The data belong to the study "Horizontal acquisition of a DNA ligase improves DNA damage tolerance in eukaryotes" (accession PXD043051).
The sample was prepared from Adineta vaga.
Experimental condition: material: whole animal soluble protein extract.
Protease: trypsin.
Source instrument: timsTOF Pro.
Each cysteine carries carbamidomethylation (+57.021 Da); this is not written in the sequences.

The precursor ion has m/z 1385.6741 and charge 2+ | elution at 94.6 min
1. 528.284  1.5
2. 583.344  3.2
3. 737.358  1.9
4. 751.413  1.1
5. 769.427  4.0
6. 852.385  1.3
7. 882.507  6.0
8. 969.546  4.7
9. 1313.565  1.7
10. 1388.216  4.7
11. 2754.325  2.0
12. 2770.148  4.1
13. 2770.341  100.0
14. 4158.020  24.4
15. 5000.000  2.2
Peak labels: b6 (583.344); y6 (737.358); b7-H2O (751.413); b7 (769.427); y7 (852.385); b8 (882.507); b9 (969.546); y11 (1313.565); precursor (2770.341)
Call: LGADIIWLSPIYDSPNYDNGYDIR
Reliability: strong
Calculated monoisotopic mass: 2769.3286 Da
Explained intensity: 76%
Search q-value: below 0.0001
Precursor neutral mass: 2769.334 Da
Order taken from the database: L1-I6, P10-D13, S14-Y17, N19-R24